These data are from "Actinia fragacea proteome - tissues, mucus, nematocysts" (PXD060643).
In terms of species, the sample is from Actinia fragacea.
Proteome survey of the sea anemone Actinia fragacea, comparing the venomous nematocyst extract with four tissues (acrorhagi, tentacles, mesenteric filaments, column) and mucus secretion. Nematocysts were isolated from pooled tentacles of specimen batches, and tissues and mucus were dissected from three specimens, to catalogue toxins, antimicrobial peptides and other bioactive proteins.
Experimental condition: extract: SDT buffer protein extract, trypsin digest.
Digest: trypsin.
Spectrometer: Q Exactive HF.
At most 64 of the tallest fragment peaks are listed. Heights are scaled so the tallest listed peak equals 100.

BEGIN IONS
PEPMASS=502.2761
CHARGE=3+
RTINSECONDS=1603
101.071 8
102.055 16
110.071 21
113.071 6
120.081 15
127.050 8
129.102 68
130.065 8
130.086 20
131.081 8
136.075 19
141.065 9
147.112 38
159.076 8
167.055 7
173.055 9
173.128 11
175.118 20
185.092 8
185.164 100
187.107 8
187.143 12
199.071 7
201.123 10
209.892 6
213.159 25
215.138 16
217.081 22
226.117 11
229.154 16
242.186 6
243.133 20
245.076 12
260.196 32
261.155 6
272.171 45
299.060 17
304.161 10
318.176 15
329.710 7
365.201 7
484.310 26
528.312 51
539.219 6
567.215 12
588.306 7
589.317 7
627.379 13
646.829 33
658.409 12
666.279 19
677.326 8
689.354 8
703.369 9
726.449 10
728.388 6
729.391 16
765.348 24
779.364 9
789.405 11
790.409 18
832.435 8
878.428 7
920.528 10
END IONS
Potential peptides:
* VIDEQGHVVPLGNK, 99%
Formula: C66H109N19O21
Monoisotopic mass: 1503.8045 Da
Share of listed intensity explained: 45%
Bond coverage: 10 of 13
Measured neutral mass: 1503.806 Da
Residues whose order the peaks leave open: E4-Q5, G6-H7, P10-L11
Peak identities: immonium Q (101.071) | immonium E (102.055) | immonium H (110.071) | y1-H2O (129.102) | y1-NH3 (130.086) | y2²⁺ (131.081) | y1 (147.112) | a2 (185.164) | b2 (213.159) | y2 (261.155) | y3 (318.176) | y5 (528.312) | y11²⁺ (589.317) | y6 (627.379) | y12²⁺ (646.829) | y13²⁺ (703.369) | y7 (726.449) | b7 (779.364) | b8 (878.428) | y9 (920.528)